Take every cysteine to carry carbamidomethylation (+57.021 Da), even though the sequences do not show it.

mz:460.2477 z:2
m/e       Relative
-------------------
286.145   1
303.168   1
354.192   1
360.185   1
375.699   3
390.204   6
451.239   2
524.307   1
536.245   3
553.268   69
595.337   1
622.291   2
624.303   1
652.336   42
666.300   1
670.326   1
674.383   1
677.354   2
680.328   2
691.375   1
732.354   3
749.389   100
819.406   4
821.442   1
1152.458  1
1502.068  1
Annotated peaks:
y3 +SQR: 390.20
y4 +Y: 553.27
y5 +V: 652.34
y6 +P: 749.39
y4-NH3: 536.25
y6-NH3: 732.35
Possible sequences:
1) GIPVYSQR, 0.99
Mods: none; Monoisotopic mass: 918.4923 Da; Matched intensity: 87%; Bond coverage: 4 of 7; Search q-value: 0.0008; From protein: CN hydrolase domain-containing protein (PDIGIT_LOCUS1626, A0A9W4U3K4); Organism: Periconia digitata

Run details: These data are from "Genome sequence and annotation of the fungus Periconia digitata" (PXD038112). The sample derives from Periconia digitata. Mycelium ground in liquid nitrogen, sequential Tris/NaCl/urea/guanidine extraction, reduction, alkylation, trypsin digestion, C18 cleanup; nanoUHPLC timsTOF Pro PASEF DDA, Aurora C18 column, 57 min gradient. The sample: strain: Y3 (CNCM I-4278); material: mycelium. Protein cleavage by trypsin. The instrument in this experiment was timsTOF Pro.